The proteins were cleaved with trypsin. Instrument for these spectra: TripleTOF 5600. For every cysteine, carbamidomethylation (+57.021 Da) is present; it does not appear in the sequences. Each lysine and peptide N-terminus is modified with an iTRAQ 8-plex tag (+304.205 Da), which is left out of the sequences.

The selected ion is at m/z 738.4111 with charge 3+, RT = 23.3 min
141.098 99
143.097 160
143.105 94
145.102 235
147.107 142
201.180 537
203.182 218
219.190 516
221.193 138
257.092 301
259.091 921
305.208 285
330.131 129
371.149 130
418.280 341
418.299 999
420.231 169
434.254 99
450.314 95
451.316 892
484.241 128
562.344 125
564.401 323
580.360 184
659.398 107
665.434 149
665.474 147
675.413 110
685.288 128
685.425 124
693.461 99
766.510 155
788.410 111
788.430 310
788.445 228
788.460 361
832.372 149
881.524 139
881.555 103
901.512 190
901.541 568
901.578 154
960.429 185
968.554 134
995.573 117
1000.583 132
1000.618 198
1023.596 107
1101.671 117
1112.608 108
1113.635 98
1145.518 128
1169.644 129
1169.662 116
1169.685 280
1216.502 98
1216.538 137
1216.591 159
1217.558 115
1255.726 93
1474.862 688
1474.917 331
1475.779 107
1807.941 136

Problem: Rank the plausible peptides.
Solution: LPSGELVTGSSDTTLK
How sure: 99%
Close rivals: n/a

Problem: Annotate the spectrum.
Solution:
* 418.299 = b1
* 451.316 = y1
* 901.541 = b6
* 564.401 = y2
* 788.445 = b5
* 766.510 = y4
* 881.524 = y5
* 968.554 = y6
* 1000.583 = b7
* 484.241 = internal-PSGEL
* 1112.608 = y8
* 659.398 = b4